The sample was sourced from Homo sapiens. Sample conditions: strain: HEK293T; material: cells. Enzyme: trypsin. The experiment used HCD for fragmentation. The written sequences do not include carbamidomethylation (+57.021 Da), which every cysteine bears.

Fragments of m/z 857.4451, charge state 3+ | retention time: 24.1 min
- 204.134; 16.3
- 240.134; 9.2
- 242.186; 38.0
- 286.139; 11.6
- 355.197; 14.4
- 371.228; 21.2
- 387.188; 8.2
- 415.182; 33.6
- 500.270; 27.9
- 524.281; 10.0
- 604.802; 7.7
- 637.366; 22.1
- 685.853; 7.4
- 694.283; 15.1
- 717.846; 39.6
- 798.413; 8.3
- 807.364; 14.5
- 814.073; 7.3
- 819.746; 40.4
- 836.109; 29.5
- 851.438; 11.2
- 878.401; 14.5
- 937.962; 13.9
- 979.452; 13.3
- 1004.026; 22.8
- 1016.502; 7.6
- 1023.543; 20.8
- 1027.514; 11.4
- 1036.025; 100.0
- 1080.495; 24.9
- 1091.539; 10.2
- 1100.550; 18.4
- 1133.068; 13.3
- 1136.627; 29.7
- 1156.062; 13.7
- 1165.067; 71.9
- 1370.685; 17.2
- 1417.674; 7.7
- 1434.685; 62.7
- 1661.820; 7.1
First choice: IKEEPVNVNIPEKTTALNNM[Oxidation]DGK (99%)
Mods: oxidation on M20
Molecular formula: C109H184N30O39S
Mass error: +3.0 ppm
Bond coverage: 15 of 22
Precursor neutral mass: 2569.313 Da
Peak labels:
1036.025: y19²⁺
1165.067: y21²⁺
1434.685: y13
819.746: y22³⁺
717.846: y13²⁺
242.186: b2
1136.627: b10
836.109: prec-CH4SO³⁺
500.270: b4
1080.495: y10
1004.026: y19-CH4SO²⁺
637.366: internal PVNVNI
371.228: b3
1023.543: b9
1100.550: y20²⁺
1370.685: y13-CH4SO
204.134: y2
694.283: y6
878.401: y8
807.364: y7
355.197: internal PEK
937.962: y17²⁺
1156.062: y21-H2O²⁺
979.452: y9
1133.068: y21-CH4SO²⁺
1027.514: y19-NH3²⁺
851.438: prec-H2O³⁺
1091.539: y20-H2O²⁺
524.281: internal PVNVN
387.188: internal KEE
604.802: y11²⁺
1016.502: y10-CH4SO
1661.820: y15